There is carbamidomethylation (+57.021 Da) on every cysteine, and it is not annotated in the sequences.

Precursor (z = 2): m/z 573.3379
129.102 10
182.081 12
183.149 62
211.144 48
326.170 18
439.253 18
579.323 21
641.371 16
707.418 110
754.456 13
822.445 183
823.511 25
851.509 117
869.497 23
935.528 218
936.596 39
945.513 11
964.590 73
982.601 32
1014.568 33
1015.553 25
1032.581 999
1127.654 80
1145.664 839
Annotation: 182.08 is y1; 579.32 is y4; 707.42 is y5; 822.45 is y6; 935.53 is y7; 1032.58 is y8; 211.14 is b2; 439.25 is b4; 851.51 is b7; 964.59 is b8; 1014.57 is y8-H2O; 1015.55 is y8-NH3; 183.15 is a2; 823.51 is a7; 936.60 is a8; 1145.66 is parent; 326.17 is internal PID
Possible identities: {"LPIDKRQLY": "secure, 99%"}
PTMs: none; Molecular formula: C53H88N14O14; Calculated mass: 1144.6604 Da; Precursor mass error: +0.7 ppm; Share of listed intensity explained: 94%; Bond coverage: 7 of 8; Protein: N-acetylglucosamine-6-sulfatase (GNS, P15586); Location: 336-344; Observed mass: 1144.661 Da

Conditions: Conditions of this sample: organism: Homo sapiens infected with Mycobacterium bovis BCG; strain: THP-1; material: macrophage-like cells (PMA-differentiated); treatment: infection with BCG-GFP; extract: HLA class I-bound peptides (W6/32 immunoprecipitation); fraction: pooled odd HPLC fractions. The peptides were not produced by a protease digestion step. Data were collected on Orbitrap Fusion Lumos.